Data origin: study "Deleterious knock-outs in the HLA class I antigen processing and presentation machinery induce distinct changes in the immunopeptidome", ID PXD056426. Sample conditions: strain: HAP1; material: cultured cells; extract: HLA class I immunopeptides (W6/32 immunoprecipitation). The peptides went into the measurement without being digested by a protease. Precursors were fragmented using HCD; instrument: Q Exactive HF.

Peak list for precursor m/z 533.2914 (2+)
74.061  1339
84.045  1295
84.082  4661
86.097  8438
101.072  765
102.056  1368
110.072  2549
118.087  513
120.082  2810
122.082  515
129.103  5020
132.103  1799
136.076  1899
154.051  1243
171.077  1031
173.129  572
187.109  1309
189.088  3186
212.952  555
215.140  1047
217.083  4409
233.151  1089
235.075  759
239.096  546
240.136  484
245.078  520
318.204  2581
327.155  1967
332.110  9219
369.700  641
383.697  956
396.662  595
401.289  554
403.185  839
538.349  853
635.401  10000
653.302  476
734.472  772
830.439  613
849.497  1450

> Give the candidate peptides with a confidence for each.
SEDVPHRLL (99%)

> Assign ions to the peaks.
E-H2O immonium: 84.045
L/I immonium: 86.097
E immonium: 102.056
H immonium: 110.072
y1: 132.103
a2: 189.088
b2: 217.083
int. ED: 245.078
y5++: 318.204
b3: 332.110
y3: 401.289
y4: 538.349
y5: 635.401
y6: 734.472
y7: 849.497

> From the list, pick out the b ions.
b2 and b3.

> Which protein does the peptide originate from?
Integrator complex subunit 6 (INTS6, Q9UL03), residues 509 to 517.

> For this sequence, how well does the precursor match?
The error is +6.4 ppm relative to the theoretical m/z of 533.2880.